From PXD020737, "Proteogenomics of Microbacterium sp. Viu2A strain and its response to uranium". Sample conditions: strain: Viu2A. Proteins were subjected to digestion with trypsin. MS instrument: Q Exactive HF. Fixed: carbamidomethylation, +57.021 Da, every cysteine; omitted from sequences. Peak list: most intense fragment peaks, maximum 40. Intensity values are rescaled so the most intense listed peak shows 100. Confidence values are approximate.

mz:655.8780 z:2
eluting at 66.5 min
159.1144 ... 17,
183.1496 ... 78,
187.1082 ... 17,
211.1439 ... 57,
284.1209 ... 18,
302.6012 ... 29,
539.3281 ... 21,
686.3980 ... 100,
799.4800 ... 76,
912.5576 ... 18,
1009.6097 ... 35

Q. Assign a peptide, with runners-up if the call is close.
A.
1. VSDPIIFGHVVK (prob. 0.99)

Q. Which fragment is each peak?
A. a2 at 159.1144, internal PI-28 at 183.1496, b2 at 187.1082, internal PI at 211.1439, b3-18 at 284.1209, y5 at 539.3281, y6 at 686.3980, y7 at 799.4800, y8 at 912.5576, y9 at 1009.6097

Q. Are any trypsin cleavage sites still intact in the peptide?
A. No missed cleavages.

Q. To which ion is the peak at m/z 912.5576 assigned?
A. m/z 912.5576, ion y8, the last 8 residues (IIFGHVVK), charge 1+.